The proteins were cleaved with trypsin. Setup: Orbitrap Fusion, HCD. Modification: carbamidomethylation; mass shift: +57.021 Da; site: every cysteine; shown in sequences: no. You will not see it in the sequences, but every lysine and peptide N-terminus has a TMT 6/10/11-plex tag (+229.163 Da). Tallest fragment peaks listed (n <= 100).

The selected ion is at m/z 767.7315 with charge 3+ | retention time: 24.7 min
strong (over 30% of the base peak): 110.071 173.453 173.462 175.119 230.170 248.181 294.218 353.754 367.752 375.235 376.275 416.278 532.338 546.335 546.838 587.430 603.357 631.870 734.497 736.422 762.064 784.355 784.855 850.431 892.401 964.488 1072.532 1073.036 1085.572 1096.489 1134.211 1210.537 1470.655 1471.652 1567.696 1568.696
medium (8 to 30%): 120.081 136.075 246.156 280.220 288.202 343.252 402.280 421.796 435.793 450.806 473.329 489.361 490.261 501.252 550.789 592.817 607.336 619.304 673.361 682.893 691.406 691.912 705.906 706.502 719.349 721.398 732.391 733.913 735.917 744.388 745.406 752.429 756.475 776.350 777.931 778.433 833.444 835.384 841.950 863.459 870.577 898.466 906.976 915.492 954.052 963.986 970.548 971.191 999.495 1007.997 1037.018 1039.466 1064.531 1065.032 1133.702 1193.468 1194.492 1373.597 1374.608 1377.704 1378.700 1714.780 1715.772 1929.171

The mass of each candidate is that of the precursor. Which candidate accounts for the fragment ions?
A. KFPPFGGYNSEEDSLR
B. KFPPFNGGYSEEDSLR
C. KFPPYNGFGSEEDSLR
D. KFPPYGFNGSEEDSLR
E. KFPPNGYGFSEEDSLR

It is C, KFPPYNGFGSEEDSLR. b and y ions with a match: 19 for A, 19 for B, 26 for C, 22 for D and 21 for E.

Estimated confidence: 0.99
Assigned peaks: y_1 175.12, y_2 288.20, y_3 375.24, y_4 490.26, y_5 619.30, y_7 835.38, y_8 892.40, y_9 1039.47, y_10 1096.49, y_11 1210.54, y_12 1373.60, y_13 1470.66, y_14 1567.70, y_14++ 784.36, y_15 1714.78, b_1 587.43, b_1++ 294.22, b_2 734.50, b_2++ 367.75, b_3++ 416.28, b_5++ 546.34, b_6++ 603.36, b_7++ 631.87, b_9++ 733.91, b_11++ 841.95, b_13++ 963.99, b_11-NH3++ 833.44, a_2 706.50, p-NH3+++ 762.06, immonium F 120.08, immonium Y 136.08, whole tag 230.17, b_5++ iso1 546.84, y_14++ iso1 784.86, b_13++ iso1 964.49, y_12 iso1 1374.61, y_13 iso1 1471.65, y_14 iso1 1568.70, y_15 iso1 1715.77